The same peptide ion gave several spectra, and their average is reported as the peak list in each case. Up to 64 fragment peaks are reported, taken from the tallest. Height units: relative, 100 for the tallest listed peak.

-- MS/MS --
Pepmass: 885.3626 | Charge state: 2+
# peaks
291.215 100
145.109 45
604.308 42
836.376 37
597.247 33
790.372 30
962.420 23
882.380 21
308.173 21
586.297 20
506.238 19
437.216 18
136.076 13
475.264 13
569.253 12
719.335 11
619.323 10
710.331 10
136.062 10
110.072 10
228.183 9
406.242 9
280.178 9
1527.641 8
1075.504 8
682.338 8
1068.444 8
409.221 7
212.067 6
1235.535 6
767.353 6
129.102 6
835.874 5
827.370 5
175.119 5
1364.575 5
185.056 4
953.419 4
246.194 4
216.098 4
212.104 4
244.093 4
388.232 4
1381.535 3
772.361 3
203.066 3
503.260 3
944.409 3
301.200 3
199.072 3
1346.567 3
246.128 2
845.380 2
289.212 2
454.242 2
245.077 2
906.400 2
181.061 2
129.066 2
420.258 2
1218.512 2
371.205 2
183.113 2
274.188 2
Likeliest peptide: [+144.1021]-YEC[+57.0215]LGDADES[+79.9663]DK[+144.1021], probability 0.99
Calculated monoisotopic mass: 1768.7106 Da; Share of listed intensity explained: 75%
Peak annotations:
136.076 → imm. Y
145.109 → tag ion
244.093 → int(GDA)
245.077 → int(DE)
274.188 → y1-NH3
280.178 → a1
291.215 → y1
308.173 → b1
388.232 → y2-H2O
406.242 → y2
409.221 → a2
437.216 → b2
475.264 → y3-H3PO4
569.253 → a3
597.247 → b3
604.308 → y4-H3PO4
682.338 → a4
710.331 → b4
719.335 → y5-H3PO4
767.353 → b5
790.372 → y6-H3PO4
836.376 → parent-H3PO4++
882.380 → b6
953.419 → b7
962.420 → y8-H3PO4
1068.444 → b8
1075.504 → y9-H3PO4
1235.535 → y10-H3PO4
1364.575 → y11-H3PO4
1381.535 → b11-H3PO4

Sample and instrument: Sample species: Plasmodium falciparum. Method used for fragmentation: HCD.